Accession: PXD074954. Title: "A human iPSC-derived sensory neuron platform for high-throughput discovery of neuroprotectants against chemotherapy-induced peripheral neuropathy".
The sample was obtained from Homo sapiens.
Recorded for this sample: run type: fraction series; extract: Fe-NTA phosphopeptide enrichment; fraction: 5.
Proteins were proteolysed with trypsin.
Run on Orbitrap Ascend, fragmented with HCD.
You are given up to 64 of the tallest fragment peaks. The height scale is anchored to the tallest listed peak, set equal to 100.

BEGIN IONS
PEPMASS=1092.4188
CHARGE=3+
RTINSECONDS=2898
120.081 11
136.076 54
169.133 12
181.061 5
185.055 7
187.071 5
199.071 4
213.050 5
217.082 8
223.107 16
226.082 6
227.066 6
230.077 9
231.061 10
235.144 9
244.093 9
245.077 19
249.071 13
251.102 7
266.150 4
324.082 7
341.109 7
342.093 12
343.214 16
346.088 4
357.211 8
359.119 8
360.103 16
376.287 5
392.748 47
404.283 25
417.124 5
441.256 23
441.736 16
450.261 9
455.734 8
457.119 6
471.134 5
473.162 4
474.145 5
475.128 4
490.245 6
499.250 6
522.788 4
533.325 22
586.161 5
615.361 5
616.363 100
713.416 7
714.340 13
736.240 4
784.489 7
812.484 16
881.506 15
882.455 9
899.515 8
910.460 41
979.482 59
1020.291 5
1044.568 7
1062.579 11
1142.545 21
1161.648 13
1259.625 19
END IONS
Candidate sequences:
- (tmtpro)-VET(ph)PVSYVGEDDEEDDDFNENDEDD (90%)
PTMs: a TMTpro tag on the N-terminus and phosphorylation on T3
Molecular formula: C125[13C]7H189N28[15N]2O65P
Bonds covered: 6 of 24
Source protein: Transcription factor Dp-1 (TFDP1, Q14186)
Location: 386-410
Species: Homo sapiens
Order taken from the database: P4-V5, S6-V8, G9-E23
Assigned peaks:
249.071 → y2
404.283 → b1
533.325 → b2
714.340 → b3
910.460 → b5
1259.625 → b8
231.061 → y2-H2O
360.103 → y3-H2O
475.128 → y4-H2O
616.363 → b3-H3PO4
713.416 → b4-H3PO4
812.484 → b5-H3PO4
899.515 → b6-H3PO4
979.482 → b6-H2O
1062.579 → b7-H3PO4
1142.545 → b7-H2O
1161.648 → b8-H3PO4
376.287 → a1
187.071 → GE internal
217.082 → ED-CO internal
223.107 → SY-CO internal
226.082 → NE-H2O internal
227.066 → ED-H2O internal
230.077 → ND internal
244.093 → NE internal
245.077 → ED internal
251.102 → SY internal
341.109 → END-H2O internal
346.088 → DDD internal
359.119 → END internal
417.124 → GEDD internal
473.162 → NEND internal
474.145 → NDED internal
120.081 → Imm-F
136.076 → Imm-Y